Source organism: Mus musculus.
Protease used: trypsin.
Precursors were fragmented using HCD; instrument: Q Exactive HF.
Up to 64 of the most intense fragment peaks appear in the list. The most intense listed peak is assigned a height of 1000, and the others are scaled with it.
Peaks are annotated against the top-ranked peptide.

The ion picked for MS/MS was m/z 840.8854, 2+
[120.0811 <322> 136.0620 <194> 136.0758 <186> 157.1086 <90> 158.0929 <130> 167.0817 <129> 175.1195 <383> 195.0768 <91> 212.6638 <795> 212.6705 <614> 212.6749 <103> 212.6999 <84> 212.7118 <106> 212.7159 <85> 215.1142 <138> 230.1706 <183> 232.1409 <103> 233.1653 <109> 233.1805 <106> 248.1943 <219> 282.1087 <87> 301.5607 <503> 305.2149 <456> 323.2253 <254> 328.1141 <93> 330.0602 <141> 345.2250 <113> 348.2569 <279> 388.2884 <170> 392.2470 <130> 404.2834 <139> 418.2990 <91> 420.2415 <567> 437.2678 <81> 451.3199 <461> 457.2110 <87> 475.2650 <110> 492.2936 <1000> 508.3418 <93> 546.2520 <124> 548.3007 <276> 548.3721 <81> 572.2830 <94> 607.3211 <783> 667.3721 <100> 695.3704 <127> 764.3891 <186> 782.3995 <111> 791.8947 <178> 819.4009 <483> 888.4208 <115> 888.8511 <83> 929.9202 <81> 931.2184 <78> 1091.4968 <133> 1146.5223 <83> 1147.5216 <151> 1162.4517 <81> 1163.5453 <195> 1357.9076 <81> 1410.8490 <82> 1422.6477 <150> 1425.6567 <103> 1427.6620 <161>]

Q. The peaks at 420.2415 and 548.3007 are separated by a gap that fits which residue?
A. With a residue mass of 128.0586, glutamine (Q) matches the gap of 128.0592.

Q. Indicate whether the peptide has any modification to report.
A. Reportable modification: yes; a TMTpro tag on the N-terminus and phosphorylation on S4.

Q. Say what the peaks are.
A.
- y_1, 175.1195
- y_2, 232.1409
- y_3, 345.2250
- y_4, 492.2936
- y_5, 607.3211
- y_7, 819.4009
- b_1, 420.2415
- b_2, 548.3007
- b_3, 695.3704
- y_1-H2O, 157.1086
- y_1-NH3, 158.0929
- y_2-NH3, 215.1142
- y_4-NH3, 475.2650
- y_8-H3PO4, 888.4208
- y_10-H3PO4, 1163.5453
- b_4-H3PO4, 764.3891
- b_7-H3PO4, 1091.4968
- a_1, 392.2470
- a_3, 667.3721
- p-H3PO4(2+), 791.8947
- internal-PDD, 328.1141
- imm. F, 120.0811
- cleaved tag, 305.2149

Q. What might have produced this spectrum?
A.
#1 [TMTpro]-DQFS[Phospho]PDDFLGR (99%)